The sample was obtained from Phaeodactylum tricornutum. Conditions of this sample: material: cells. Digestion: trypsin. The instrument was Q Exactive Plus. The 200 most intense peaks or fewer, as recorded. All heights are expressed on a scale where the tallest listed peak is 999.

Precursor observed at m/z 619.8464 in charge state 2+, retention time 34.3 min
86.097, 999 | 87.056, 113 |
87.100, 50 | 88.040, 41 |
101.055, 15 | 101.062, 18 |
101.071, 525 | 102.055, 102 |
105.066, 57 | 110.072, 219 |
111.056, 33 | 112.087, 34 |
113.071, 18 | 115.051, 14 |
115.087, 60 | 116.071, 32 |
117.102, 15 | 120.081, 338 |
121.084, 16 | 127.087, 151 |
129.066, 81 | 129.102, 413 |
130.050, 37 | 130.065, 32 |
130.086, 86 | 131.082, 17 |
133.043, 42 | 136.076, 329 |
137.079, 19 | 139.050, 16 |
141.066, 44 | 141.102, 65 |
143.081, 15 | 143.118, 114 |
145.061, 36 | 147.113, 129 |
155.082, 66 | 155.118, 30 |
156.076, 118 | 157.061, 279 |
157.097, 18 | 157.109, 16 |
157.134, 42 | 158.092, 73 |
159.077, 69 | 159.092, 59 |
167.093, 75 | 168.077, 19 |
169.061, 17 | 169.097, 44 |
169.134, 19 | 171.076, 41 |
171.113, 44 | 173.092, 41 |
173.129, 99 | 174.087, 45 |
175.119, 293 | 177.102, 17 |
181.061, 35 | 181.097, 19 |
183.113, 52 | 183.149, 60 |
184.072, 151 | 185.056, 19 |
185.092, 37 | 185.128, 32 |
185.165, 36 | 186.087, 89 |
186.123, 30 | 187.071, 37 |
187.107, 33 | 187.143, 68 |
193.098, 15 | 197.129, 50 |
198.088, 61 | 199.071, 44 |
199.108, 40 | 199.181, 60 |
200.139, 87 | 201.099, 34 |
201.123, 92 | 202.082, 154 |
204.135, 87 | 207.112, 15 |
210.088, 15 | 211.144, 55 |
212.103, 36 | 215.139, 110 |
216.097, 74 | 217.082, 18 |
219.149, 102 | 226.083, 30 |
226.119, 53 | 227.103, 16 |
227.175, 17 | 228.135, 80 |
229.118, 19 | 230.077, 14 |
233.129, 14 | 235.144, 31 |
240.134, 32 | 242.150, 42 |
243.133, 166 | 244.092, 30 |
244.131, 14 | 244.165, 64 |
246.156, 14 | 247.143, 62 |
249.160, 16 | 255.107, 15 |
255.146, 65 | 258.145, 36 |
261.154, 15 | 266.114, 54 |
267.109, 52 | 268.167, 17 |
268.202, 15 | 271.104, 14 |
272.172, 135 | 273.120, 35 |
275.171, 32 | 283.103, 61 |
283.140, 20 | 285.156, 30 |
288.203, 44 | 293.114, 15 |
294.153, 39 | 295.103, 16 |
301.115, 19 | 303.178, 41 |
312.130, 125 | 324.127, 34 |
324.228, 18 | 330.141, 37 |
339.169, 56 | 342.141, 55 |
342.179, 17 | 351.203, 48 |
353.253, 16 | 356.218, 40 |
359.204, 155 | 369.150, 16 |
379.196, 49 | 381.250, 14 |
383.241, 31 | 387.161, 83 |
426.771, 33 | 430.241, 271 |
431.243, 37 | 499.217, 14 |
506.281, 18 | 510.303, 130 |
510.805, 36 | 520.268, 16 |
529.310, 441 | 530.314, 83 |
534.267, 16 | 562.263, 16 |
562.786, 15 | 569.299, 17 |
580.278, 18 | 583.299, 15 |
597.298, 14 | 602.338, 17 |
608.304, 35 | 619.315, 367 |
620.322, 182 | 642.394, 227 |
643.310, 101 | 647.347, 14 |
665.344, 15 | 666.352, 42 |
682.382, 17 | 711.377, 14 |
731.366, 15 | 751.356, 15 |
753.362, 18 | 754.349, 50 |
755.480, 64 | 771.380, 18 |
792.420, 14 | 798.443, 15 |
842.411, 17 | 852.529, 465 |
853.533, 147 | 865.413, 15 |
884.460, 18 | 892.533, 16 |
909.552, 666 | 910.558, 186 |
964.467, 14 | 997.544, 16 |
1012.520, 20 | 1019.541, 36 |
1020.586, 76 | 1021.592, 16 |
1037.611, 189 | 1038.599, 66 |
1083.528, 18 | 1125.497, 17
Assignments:
  86.097 imm(L/I)
  909.552 y9
  101.071 imm(Q)
  852.529 y8
  529.310 y5
  175.119 y1
  430.241 y4
  642.394 y6
  1037.611 y10
  910.558 y9 isotope
  359.204 y3
  202.082 b2
  127.087 internal GP-CO
  184.072 b2-H2O
  853.533 y8 isotope
  272.172 y2
  510.303 y10-H2O(2+)
  312.130 b3-H2O
  143.118 internal VA-CO
  87.056 a1
  186.087 internal QG
  387.161 b4
  530.314 y5 isotope
  1020.586 y10-NH3
  216.097 internal SQ
  158.092 y1-NH3
  159.077 internal AS
  155.082 internal GP
  255.146 y2-NH3
  755.480 y7
  198.088 internal SQ-H2O
  199.181 internal LL-CO
  183.149 internal PL-CO
  211.144 internal PL
  87.100 imm(L/I) isotope
  174.087 a2
  141.066 internal AS-H2O
  171.113 internal VA
  330.141 b3
  185.092 internal SP
  431.243 y4 isotope
  258.145 internal VAS
  510.805 y10-H2O(2+) isotope
  273.120 internal SQG
  112.087 imm(R-NH3)
  426.771 y8(2+)
  240.134 internal VAS-H2O
  283.140 internal QGP
  580.278 b6-NH3
  157.097 internal SP-CO
  324.228 internal PLL
  268.167 internal GPL
  227.175 internal LL
  342.179 y3-NH3
  131.082 internal AS-CO
  369.150 b4-H2O
  892.533 y9-NH3
  1021.592 y10-NH3 isotope
  157.109 y1-H2O
  255.107 internal SQG-H2O
  792.420 b8-NH3
  115.051 b1
  597.298 b6
  381.250 internal GPLL
Possible sequences:
#1 [Carbamidomethyl]-GSQGPLLVASPR (70%)
Neutral mass: 1237.678 Da